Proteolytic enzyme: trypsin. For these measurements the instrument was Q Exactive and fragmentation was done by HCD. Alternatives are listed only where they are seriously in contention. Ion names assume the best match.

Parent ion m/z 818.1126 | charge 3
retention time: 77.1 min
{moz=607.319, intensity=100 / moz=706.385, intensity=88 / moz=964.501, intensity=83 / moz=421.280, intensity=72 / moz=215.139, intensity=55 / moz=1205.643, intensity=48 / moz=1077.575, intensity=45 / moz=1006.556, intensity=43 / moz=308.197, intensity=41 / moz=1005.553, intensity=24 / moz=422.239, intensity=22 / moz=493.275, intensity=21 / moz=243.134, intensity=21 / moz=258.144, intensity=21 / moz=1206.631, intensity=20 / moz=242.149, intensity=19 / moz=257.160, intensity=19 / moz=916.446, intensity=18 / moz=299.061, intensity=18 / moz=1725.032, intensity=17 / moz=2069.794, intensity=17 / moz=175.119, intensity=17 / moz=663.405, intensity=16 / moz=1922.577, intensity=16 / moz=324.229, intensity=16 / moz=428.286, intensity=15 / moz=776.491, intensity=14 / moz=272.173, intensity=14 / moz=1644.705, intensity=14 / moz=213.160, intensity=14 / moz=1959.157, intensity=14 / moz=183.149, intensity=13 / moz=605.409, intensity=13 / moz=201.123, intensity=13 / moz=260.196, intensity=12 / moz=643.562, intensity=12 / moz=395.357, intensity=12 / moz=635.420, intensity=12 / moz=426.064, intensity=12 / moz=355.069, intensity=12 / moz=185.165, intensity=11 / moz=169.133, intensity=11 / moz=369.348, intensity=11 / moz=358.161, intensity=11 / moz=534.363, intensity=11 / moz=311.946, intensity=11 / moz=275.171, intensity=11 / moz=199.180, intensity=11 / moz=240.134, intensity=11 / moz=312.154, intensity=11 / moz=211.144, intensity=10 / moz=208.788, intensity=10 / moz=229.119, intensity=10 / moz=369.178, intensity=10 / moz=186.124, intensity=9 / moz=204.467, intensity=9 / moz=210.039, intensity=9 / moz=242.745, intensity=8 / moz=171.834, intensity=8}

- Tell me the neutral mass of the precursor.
  The neutral mass is 2451.316 Da, from (m/z − 1.00728) × 3.

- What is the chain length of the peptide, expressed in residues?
  It has 21 residues.

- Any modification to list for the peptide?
  Negative.

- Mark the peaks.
  607.319: y5, 706.385: y6, 421.280: internal PPLI, 215.139: a2, 1077.575: b10, 308.197: internal PPL, 1005.553: y8, 422.239: y3, 493.275: y4, 243.134: b2, 258.144: y2-17, 1206.631: b11, 257.160: y2-18, 663.405: b6, 324.229: internal PLI, 776.491: b7, 534.363: internal PPLII, 275.171: y2

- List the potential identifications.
  IEPPLIIGDEEIQWLVNAFQK
P(correct): 0.99
Competing matches: none in contention

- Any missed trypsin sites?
  Zero.